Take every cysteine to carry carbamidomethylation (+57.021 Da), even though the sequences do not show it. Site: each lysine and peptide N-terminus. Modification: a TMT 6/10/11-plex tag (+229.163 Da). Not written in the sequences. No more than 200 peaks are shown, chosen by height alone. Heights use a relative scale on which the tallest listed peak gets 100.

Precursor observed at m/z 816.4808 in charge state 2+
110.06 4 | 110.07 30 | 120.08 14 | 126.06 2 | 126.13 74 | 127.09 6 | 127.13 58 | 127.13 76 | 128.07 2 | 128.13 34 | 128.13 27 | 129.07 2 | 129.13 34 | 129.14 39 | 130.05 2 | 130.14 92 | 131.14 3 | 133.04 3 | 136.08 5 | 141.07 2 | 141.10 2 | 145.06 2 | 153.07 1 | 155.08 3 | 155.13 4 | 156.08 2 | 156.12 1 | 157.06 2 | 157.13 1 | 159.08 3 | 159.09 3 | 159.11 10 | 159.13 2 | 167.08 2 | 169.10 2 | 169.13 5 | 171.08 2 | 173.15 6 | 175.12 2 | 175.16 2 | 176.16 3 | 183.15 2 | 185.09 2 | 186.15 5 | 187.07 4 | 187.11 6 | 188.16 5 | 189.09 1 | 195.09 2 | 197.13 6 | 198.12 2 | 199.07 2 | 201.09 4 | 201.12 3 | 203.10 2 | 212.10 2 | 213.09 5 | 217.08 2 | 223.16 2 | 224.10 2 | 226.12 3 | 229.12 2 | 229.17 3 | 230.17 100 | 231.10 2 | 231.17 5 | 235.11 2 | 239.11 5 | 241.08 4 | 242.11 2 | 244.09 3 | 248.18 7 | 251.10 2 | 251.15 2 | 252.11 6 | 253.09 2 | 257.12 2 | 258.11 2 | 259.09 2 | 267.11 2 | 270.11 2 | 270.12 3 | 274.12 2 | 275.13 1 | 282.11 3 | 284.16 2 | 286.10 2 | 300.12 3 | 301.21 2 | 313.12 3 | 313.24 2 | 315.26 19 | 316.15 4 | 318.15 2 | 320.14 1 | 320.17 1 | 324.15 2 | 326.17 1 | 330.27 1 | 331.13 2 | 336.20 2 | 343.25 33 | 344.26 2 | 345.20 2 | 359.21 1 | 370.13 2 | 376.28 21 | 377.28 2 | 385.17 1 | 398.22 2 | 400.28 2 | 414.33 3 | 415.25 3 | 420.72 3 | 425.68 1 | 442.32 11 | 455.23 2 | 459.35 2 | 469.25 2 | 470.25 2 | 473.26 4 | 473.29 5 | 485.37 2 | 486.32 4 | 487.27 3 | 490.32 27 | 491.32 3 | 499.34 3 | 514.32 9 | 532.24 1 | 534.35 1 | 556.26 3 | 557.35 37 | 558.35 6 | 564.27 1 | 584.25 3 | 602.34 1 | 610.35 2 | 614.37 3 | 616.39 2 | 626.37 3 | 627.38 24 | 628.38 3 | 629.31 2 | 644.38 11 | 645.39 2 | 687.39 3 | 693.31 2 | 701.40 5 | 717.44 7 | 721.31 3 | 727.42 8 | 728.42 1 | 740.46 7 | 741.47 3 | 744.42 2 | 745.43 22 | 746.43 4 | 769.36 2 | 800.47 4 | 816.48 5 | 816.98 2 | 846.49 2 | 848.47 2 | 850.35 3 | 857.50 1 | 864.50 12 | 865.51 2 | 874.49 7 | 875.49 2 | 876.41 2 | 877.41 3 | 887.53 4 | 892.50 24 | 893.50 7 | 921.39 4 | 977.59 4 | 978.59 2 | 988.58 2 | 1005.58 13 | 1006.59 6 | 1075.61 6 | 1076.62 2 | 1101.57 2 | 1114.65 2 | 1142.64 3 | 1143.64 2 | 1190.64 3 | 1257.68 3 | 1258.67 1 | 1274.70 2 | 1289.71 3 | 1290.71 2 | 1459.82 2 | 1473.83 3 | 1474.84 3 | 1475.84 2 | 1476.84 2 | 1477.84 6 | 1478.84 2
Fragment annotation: 376.28 [y1], 490.32 [y2], 627.38 [y3], 740.46 [y4], 887.53 [y5], 988.58 [y6], 1075.61 [y7], 1190.64 [y8], 1289.71 [y9], 343.25 [b1], 442.32 [b2], 557.35 [b3], 644.38 [b4], 745.43 [b5], 892.50 [b6], 1005.58 [b7], 1142.64 [b8], 473.29 [y2-NH3], 610.35 [y3-NH3], 626.37 [b4-H2O], 727.42 [b5-H2O], 874.49 [b6-H2O], 315.26 [a1], 414.33 [a2], 616.39 [a4], 717.44 [a5], 864.50 [a6], 977.59 [a7], 1114.65 [a8], 816.48 [parent++], 171.08 [internal-ST-H2O], 189.09 [internal-ST], 223.16 [internal-LH-CO], 251.15 [internal-LH], 252.11 [internal-HN], 398.22 [internal-FLH], 110.07 [imm(H)], 120.08 [imm(F)], 230.17 [whole tag], 126.13 [reporter], 127.13 [reporter], 127.13 [reporter], 128.13 [reporter], 128.13 [reporter], 129.13 [reporter], 129.14 [reporter], 130.14 [reporter], 131.14 [reporter], 231.17 [whole tag iso1], 344.26 [b1 iso1], 377.28 [y1 iso1], 491.32 [y2 iso1], 558.35 [b3 iso1], 628.38 [y3 iso1], 645.39 [b4 iso1], 728.42 [b5-H2O iso1], 741.47 [y4 iso1], 746.43 [b5 iso1], 816.98 [parent++ iso1], 865.51 [a6 iso1], 875.49 [b6-H2O iso1], 893.50 [b6 iso1], 978.59 [a7 iso1], 1006.59 [b7 iso1], 1076.62 [y7 iso1], 1143.64 [b8 iso1], 1290.71 [y9 iso1]
Matches:
- LVN[Deamidated]STFLHNK (0.99)
Mods: deamidation on N3
Formula: C69[13C]8H124N16[15N]2O20
Precursor mass error: +1.4 ppm
Cleavages seen: 9 of 9
Protein's organism: Mus musculus
Measured neutral mass: 1630.947 Da
Order taken from the database: none

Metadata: Sample source (organism): Mus musculus. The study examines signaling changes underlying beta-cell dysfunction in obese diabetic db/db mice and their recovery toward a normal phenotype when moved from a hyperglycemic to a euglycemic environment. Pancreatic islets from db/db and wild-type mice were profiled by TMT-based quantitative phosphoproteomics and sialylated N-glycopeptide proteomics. Sample details: strain: C57BL/6J; material: pancreatic islets.